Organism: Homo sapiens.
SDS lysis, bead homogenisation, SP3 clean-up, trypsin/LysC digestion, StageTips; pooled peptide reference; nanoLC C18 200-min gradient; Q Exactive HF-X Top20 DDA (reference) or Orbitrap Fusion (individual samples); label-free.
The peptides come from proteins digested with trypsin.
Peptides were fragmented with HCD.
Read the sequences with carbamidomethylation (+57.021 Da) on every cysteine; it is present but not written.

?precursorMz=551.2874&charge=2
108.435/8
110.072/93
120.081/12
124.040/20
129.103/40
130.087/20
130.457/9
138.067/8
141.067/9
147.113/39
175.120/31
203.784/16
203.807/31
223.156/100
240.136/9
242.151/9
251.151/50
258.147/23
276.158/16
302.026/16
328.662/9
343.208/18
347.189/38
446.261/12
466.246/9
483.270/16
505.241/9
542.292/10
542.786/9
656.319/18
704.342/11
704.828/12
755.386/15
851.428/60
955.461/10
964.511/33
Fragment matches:
147.113: y1 +K
276.158: y2 +E
347.189: y3 +A
446.261: y4 +V
851.428: y7 +NTW[Trp->Kynurenin]
964.511: y8 +I
251.151: b2 +HI
466.246: b4 +NT
656.319: b5 +W[Trp->Kynurenin]
328.662: b5++
755.386: b6 +V
955.461: b8 +AE
129.103: y1-H2O
130.087: y1-NH3
258.147: y2-H2O
223.156: a2
542.292: precursor-H2O++
505.241: int. NTW[Trp->Kynurenin]V
110.072: imm. H
Peptide call: HINTW[Trp->Kynurenin]VAEK (probable)
PTMs: oxidation to kynurenine on W5; Elemental formula: C49H76N14O15; Precursor error: -1.1 ppm; Explained intensity: 71%; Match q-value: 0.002; Protein match: Serpin B6 (SERPINB6, P35237); Residues: 133-141; Residues whose order the peaks leave open: N3-T4